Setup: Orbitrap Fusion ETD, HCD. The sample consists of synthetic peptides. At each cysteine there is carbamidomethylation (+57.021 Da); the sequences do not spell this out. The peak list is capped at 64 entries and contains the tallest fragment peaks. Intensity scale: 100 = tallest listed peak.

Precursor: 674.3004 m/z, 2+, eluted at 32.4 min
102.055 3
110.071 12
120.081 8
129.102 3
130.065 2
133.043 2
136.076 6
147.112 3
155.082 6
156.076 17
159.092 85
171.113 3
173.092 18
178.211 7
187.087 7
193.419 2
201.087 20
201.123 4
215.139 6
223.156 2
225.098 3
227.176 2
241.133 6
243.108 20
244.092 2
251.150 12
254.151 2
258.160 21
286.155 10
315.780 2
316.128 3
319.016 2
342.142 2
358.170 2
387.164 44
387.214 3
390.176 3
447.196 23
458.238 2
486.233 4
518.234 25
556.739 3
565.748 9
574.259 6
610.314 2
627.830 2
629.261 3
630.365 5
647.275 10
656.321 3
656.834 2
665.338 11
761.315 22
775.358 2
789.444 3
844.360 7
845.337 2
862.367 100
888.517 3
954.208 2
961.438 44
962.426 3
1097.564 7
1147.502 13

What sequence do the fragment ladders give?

The 2+ precursor at m/z 674.3004 corresponds to a neutral mass of 1346.586 Da.

From the C-terminus, the y series, with water plus one proton (19.018) as its origin:
y1 156.076: +137.058 = H
y2 243.108: +87.032 = S
y3 390.176: +147.068 = F
y4 447.196: +57.020 = G
y5 518.234: +71.038 = A
y6 647.275: +129.041 = E
y7 761.315: +114.040 = N
y8 862.367: +101.052 = T
y9 961.438: +99.071 = V
y10 1147.502: +186.064 = W
Delta mass, final y ion to intact peptide (MH+): 200.09 = a gap that fits A + E (order open)

b ions read from the N-terminal end; the starting point is a proton (1.007):
b2 201.087: +200.080 = a gap that fits A + E (order open)
b3 387.164: +186.077 = W
b4 486.233: +99.069 = V

Reading, N- to C-terminus: (200.080 Da)WVTNEAGFSH (unresolved stretches are given as masses).

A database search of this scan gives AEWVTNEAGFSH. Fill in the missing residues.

The gap of 200.080 is AE, calculated 200.080.
The whole peptide comes to 1346.589 Da, against 1346.586 measured.

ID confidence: 0.99
Interpreted peaks: 156.076 is y1, 243.108 is y2, 390.176 is y3, 447.196 is y4, 518.234 is y5, 647.275 is y6, 761.315 is y7, 862.367 is y8, 961.438 is y9, 1147.502 is y10, 574.259 is y10²⁺, 201.087 is b2, 387.164 is b3, 486.233 is b4, 225.098 is y2-H2O, 629.261 is y6-H2O, 844.360 is y8-H2O, 845.337 is y8-NH3, 565.748 is y10-NH3²⁺, 173.092 is a2, 458.238 is a4, 201.123 is VT internal, 244.092 is NE internal, 258.160 is WV-CO internal, 286.155 is WV internal, 316.128 is EW internal, 102.055 is imm(E), 110.071 is imm(H), 120.081 is imm(F), 159.092 is imm(W), 962.426 is y9 iso1